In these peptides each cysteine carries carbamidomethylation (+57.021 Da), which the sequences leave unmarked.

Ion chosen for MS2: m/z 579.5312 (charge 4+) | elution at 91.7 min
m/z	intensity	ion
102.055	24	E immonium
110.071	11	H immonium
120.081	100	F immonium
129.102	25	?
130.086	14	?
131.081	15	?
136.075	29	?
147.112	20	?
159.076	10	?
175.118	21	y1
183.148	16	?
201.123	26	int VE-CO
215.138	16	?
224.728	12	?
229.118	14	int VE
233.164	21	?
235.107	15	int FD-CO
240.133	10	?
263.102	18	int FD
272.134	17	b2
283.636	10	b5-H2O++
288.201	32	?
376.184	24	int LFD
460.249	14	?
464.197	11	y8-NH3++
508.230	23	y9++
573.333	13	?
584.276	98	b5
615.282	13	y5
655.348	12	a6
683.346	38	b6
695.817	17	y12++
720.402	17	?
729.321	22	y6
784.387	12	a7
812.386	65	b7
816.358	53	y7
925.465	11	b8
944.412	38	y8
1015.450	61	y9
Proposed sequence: RDPTNVELFDIAQSNSEHSR, 99%
Molecular formula: C96H151N31O36; Theoretical neutral mass: 2314.0938 Da; Precursor mass error: +0.8 ppm; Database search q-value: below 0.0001; Measured neutral mass: 2314.096 Da; Residues whose order the peaks leave open: R1-D2, P3-N5, F9-I11, S16-S19

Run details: The sample: organism: Arabidopsis thaliana; strain: Col-0; material: purified chloroplasts from rosette leaves; time: about 9 weeks after sowing; medium: potting mix, short day (10 h light); extract: PreOmics iST lysis, S-trap tryptic digest. Digestion protease: trypsin. Spectra were recorded on Q Exactive HF using HCD fragmentation.